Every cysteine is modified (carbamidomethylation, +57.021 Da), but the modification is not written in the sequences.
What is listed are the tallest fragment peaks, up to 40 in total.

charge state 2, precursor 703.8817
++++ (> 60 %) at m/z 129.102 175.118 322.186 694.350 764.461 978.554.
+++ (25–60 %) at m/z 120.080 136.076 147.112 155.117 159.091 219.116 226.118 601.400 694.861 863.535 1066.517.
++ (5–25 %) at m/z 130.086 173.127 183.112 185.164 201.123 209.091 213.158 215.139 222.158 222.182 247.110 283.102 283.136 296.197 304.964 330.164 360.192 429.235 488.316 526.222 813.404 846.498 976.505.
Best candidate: EGNKDVYLSLLR (confident)
Modifications: none
Formula: C62H103N17O20
Monoisotopic mass: 1405.7565 Da
Mass error: -5.5 ppm
Share of listed intensity explained: 34%
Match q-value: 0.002
Precursor neutral mass: 1405.749 Da
Stretches of unproven order: E1-K4, S9-L11
Peak identities: 136.076 is imm. Y, 175.118 is y1+, 283.102 is b3-H2O+, 488.316 is y4+, 526.222 is b5-H2O+, 601.400 is y5+, 764.461 is y6+, 846.498 is y7-NH3+, 863.535 is y7+, 978.554 is y8+

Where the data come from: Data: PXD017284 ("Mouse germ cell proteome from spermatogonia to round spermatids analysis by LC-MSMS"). Species: Mus musculus. Enzyme: trypsin. Spectra were recorded on Q Exactive HF using HCD fragmentation.